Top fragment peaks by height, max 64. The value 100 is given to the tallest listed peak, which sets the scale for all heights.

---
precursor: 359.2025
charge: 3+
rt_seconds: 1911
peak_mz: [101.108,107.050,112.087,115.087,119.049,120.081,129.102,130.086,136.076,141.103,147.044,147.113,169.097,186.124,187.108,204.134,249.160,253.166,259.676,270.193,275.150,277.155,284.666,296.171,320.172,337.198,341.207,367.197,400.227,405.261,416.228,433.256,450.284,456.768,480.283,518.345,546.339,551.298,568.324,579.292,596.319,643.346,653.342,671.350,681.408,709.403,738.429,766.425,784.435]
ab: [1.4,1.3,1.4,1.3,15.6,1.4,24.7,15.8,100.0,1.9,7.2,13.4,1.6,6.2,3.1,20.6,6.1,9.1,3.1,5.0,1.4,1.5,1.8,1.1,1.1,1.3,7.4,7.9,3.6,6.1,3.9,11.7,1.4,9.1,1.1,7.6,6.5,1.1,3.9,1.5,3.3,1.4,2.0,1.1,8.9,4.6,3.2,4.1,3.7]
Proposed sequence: YLRYLYGK (confident)
Modified residues: none | Monoisotopic mass: 1074.5862 Da | Error: -0.5 ppm | Intensity explained: 77% | Cleavages seen: 7 of 7 | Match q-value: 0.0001 | Source protein: tRNA methyltransferase 10 homolog C (Trmt10c, Q3UFY8) | Protein positions: 127-134 | Taxon: Mus musculus | Neutral mass: 1074.586 Da
Labelled peaks: Imm-Y (136.076), y1-H2O (129.102), y2 (204.134), y1-NH3 (130.086), y1 (147.113), b3 (433.256), y7++ (456.768), a5 (681.408), y3 (367.197), LRYL internal (546.339), y2-H2O (186.124), a3 (405.261), a2 (249.160), LR internal (270.193), b5 (709.403), a4 (568.324), b3-NH3 (416.228), y6++ (400.227), b4 (596.319), y2-NH3 (187.108), b2 (277.155), b4-NH3 (579.292), Imm-R-NH3 (112.087), y5 (643.346), Imm-K (101.108), RY internal (320.172), y4 (480.283)

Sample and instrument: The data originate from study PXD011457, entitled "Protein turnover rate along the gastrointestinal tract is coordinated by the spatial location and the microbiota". The sample was taken from Mus musculus. The peptides result from digestion with trypsin. The technique used to fragment the peptides was HCD.